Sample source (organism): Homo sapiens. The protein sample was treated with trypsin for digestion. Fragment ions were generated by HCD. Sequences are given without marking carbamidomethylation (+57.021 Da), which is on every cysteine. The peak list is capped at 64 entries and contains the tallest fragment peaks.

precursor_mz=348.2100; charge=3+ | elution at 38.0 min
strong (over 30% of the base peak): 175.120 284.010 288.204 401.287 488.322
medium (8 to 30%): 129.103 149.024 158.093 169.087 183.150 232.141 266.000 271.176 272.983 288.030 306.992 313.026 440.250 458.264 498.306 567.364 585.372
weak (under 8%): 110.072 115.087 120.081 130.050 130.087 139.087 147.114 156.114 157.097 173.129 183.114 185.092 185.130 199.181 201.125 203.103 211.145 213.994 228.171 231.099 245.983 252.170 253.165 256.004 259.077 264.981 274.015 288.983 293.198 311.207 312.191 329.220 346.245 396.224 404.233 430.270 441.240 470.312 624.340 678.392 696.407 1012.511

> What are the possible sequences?
  KVTEPSILR (confidence 90%)

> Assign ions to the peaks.
- y1, 175.120
- y2, 288.204
- y3, 401.287
- y4, 488.322
- y5, 585.372
- b2, 228.171
- b3, 329.220
- b4, 458.264
- y1-NH3, 158.093
- y2-NH3, 271.176
- y4-H2O, 470.312
- y5-H2O, 567.364
- y6-H2O, 696.407
- b2-NH3, 211.145
- b3-H2O, 311.207
- b3-NH3, 312.191
- b4-H2O, 440.250
- b4-NH3, 441.240
- b6-H2O, 624.340
- a4, 430.270
- int(PS-CO), 157.097
- int(VT-CO), 173.129
- int(VT-H2O), 183.114
- int(PS), 185.092
- int(VT), 201.125
- int(TE-CO), 203.103
- int(TE), 231.099

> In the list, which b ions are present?
b2, b3 and b4.

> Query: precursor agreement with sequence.
m/z (calc) = 348.2134; error = -9.6 ppm.

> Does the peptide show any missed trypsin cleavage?
1 left uncut: after K1.